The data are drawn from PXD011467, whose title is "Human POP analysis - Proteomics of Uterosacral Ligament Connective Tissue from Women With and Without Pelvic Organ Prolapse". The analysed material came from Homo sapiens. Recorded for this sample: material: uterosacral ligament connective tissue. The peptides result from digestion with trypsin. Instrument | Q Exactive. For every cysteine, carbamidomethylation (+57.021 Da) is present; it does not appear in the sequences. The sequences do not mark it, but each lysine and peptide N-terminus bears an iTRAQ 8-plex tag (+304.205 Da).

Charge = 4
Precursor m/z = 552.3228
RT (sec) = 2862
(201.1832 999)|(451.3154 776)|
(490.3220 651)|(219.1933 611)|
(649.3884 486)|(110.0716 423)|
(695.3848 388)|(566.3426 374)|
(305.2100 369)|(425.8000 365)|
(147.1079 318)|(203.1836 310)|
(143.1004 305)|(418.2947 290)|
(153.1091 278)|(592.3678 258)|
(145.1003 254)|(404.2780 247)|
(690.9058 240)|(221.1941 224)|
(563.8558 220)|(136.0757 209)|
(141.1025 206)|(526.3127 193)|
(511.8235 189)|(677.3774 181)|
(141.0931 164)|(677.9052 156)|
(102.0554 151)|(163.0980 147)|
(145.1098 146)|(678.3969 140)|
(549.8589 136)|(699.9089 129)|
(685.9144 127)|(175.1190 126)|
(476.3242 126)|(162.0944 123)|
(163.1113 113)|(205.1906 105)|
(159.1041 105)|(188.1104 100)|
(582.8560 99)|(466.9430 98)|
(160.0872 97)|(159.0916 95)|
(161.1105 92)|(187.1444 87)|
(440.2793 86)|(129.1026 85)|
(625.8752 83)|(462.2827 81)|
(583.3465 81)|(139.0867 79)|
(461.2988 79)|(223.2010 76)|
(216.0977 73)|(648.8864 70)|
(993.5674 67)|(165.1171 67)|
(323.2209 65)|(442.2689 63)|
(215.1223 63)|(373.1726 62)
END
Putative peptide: LKEFGNTLEDK
Confidence: 99%
Modifications: only the fixed ones
Molecular formula: C78[13C]21H164N23[15N]3O29
Matched intensity: 37%
Cleavages seen: 10 of 10
Protein's organism: Homo sapiens
Neutral mass: 2205.262 Da
Order not fixed by the main ion series: none
Matched peaks:
102.06	imm. E
305.21	tag ion
418.29	b1
425.80	b2++
451.32	y1
490.32	b3++
563.86	b4++
566.34	y2
592.37	b5++
649.39	b6++
677.38	y3-H2O
690.91	b7-H2O++
695.38	y3
699.91	b7++